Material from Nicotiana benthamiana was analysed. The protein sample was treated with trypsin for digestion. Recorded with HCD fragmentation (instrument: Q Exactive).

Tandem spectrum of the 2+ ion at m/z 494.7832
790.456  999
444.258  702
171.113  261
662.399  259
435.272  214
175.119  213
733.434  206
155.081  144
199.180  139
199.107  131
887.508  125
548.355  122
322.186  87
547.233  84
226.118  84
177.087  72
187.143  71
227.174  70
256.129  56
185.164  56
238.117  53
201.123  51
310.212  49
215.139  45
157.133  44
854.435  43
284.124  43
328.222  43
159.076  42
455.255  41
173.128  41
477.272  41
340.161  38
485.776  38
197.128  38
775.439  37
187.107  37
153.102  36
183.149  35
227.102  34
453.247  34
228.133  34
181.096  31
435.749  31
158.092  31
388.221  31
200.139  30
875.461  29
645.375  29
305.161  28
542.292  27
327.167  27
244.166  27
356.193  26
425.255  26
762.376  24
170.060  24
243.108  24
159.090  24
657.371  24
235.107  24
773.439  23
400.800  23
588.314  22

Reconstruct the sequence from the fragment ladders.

The precursor sits at m/z 494.7832 with charge 2+, so the neutral mass is 987.552 Da.

y ladder (C-terminus first), start = water + proton (19.018):
y1 175.119: +156.101 = R
y2 322.186: +147.067 = F
y3 435.272: +113.086 = L/I
y4 548.355: +113.083 = L/I
y5 662.399: +114.044 = N
y6 733.434: +71.035 = A
y7 790.456: +57.022 = G
y8 887.508: +97.052 = P
What is left from the last y ion to MH+: 101.05 = T

The b series goes from the N-terminus, and its starting value is a proton (1.007):
b2 199.107: +198.100 = possibly P + T (order not shown)
b3 256.129: +57.022 = G
b4 327.167: +71.038 = A

The match is TPGANIIFR (calculated mass 987.550 Da). Caveat: nothing in these steps tells L from I.

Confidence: 99%
Peak annotations:
m/z 175.119: y1
m/z 322.186: y2
m/z 435.272: y3
m/z 548.355: y4
m/z 662.399: y5
m/z 733.434: y6
m/z 790.456: y7
m/z 887.508: y8
m/z 444.258: y8(2+)
m/z 199.107: b2
m/z 256.129: b3
m/z 327.167: b4
m/z 158.092: y1-NH3
m/z 305.161: y2-NH3
m/z 645.375: y5-NH3
m/z 435.749: y8-NH3(2+)
m/z 181.096: b2-H2O
m/z 238.117: b3-H2O
m/z 171.113: a2
m/z 228.133: a3
m/z 485.776: prec-H2O(2+)
m/z 155.081: PG internal
m/z 199.180: II-CO internal
m/z 226.118: PGA internal
m/z 227.174: II internal
m/z 243.108: GAN internal
m/z 340.161: PGAN internal
m/z 356.193: GANI internal
m/z 453.247: PGANI internal